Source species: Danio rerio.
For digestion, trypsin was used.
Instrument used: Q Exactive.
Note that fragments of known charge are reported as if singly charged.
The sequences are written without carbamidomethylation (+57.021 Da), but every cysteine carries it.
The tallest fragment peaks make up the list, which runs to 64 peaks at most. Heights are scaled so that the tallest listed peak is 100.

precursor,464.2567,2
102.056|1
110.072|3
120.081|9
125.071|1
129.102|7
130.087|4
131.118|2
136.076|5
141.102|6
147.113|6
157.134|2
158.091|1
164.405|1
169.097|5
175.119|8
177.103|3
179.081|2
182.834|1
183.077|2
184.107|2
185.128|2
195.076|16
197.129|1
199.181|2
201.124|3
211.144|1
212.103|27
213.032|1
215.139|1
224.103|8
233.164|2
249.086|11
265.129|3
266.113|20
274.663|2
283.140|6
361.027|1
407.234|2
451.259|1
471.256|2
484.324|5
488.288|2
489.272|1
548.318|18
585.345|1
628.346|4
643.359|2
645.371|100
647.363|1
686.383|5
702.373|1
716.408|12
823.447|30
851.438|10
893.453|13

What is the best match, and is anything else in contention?
#1 NPAPPLYR - firm, 99%

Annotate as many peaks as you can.
136.076: immonium Y, 141.102: internal PA-CO, 158.091: y(1)-NH3+, 169.097: internal PA, 175.119: y(1)+, 184.107: a(2)+, 195.076: b(2)-NH3+, 211.144: internal PL, 212.103: b(2)+, 265.129: b(3)-H2O+, 266.113: b(3)-NH3+, 274.663: y(4)++, 283.140: b(3)+, 407.234: y(7)++, 471.256: internal PPLY, 548.318: y(4)+, 628.346: y(5)-NH3+, 645.371: y(5)+, 716.408: y(6)+

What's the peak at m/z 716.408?
The ion y(6)+ accounts for m/z 716.408: the last 6 residues (APPLYR), charge 1+.

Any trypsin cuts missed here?
None.